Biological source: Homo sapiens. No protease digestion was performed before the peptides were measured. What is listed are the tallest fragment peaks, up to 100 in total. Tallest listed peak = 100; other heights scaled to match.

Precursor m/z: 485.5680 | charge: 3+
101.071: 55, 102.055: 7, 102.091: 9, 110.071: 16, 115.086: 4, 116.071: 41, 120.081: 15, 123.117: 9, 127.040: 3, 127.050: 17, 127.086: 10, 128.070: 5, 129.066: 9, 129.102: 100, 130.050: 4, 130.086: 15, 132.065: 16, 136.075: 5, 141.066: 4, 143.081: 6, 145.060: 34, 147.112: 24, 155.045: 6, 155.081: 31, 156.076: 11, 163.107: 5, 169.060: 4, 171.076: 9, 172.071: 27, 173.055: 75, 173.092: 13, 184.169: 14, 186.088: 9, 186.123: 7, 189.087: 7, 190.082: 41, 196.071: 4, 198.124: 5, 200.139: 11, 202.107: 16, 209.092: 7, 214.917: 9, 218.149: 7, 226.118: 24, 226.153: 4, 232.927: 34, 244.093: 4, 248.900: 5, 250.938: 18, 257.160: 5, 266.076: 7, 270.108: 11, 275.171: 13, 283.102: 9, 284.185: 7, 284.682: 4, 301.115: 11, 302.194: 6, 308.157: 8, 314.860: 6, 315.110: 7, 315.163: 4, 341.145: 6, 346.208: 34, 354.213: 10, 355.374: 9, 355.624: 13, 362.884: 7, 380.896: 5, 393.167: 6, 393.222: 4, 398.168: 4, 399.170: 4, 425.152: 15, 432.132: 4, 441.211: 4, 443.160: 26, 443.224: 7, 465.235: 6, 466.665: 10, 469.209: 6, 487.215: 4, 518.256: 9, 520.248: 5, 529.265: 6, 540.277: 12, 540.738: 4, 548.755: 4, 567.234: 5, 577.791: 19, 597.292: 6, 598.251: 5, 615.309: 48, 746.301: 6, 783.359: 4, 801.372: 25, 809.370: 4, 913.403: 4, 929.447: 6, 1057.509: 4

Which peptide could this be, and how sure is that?
#1 DGQPGAKGEPGDAGAK (very strong, 99%)

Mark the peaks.
immonium Q: 101.071
immonium E: 102.055
y1-H2O: 129.102
y1-NH3: 130.086
a2: 145.060
y1: 147.112
b2-H2O: 155.045
b2: 173.055
y2-H2O: 200.139
y2: 218.149
PGA internal: 226.118
GDA internal: 244.093
y3-H2O: 257.160
PGD internal: 270.108
y3: 275.171
b3-H2O: 283.102
b3: 301.115
y7++: 308.157
KGE internal: 315.163
GEPG internal: 341.145
y4: 346.208
PGAK internal: 354.213
b4: 398.168
y5-H2O: 443.224
y10++: 465.235
y6: 518.256
y12++: 529.265
PGAKGE internal: 540.277
y13++: 577.791
y7-H2O: 597.292
y7: 615.309
y9-H2O: 783.359
y9: 801.372

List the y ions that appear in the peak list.
y1, y2, y3, y4, y6, y7, y9, y10, y12 and y13.